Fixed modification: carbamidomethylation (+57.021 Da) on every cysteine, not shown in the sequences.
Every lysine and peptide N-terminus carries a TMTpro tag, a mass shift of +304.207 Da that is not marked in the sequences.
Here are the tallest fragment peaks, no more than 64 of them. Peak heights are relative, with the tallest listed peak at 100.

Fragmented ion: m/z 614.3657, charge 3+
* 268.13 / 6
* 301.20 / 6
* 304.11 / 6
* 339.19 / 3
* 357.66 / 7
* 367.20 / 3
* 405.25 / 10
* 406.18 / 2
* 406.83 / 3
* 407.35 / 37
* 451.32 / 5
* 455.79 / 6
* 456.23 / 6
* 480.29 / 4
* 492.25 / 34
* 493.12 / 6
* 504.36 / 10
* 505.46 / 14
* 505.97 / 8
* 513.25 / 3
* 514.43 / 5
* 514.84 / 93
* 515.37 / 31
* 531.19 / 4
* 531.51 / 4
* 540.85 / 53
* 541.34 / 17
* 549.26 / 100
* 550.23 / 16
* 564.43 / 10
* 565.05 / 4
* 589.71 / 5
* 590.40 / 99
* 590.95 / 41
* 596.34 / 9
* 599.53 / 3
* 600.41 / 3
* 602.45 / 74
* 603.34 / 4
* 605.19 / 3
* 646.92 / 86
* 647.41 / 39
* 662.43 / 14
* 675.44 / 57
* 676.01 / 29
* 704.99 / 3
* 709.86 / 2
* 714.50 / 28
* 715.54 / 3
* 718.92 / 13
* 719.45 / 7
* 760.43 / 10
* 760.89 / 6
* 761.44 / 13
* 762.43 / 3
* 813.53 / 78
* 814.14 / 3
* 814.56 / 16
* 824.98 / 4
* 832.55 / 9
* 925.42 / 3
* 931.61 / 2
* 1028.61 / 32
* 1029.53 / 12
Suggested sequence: AGAPIVPVAVLGSTER (very high, 99%)
Elemental formula: C76[13C]7H142N20[15N]2O24; Monoisotopic mass: 1840.0743 Da; Protein: 1-acyl-sn-glycerol-3-phosphate acyltransferase (KY5_1656c, A0A291Q5F7); Residues: 149-164; Taxon: Streptomyces formicae; Stretches of unproven order: A1-G2, P4-I5, E15-R16
Ions assigned: {"y2": 304.11, "y3": 405.25, "y4": 492.25, "y5": 549.26, "y6": 662.43, "y7": 761.44, "y8": 832.55, "y9": 931.61, "y10": 1028.61, "y10++": 514.84, "y11++": 564.43, "y14++": 704.99, "b3": 504.36, "b5": 714.50, "b6": 813.53, "b8++": 505.46, "b9++": 540.85, "b10++": 590.40, "b11++": 646.92, "b12++": 675.44, "b13++": 718.92, "b14-H2O++": 760.43, "b15-H2O++": 824.98, "y3 isotope": 406.18, "y4 isotope": 493.12, "y5 isotope": 550.23, "b5 isotope": 715.54, "y7 isotope": 762.43, "y10 isotope": 1029.53}

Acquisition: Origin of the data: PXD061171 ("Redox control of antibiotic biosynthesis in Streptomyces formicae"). Species sampled: Streptomyces formicae. Sample conditions: material: whole-cell biomass; medium: SFM agar; time: 5 days growth. Proteolytic enzyme: trypsin. MS2 spectra: CID, acquired on Orbitrap Eclipse. MS2 resolution: low (0.5 m/z tolerance).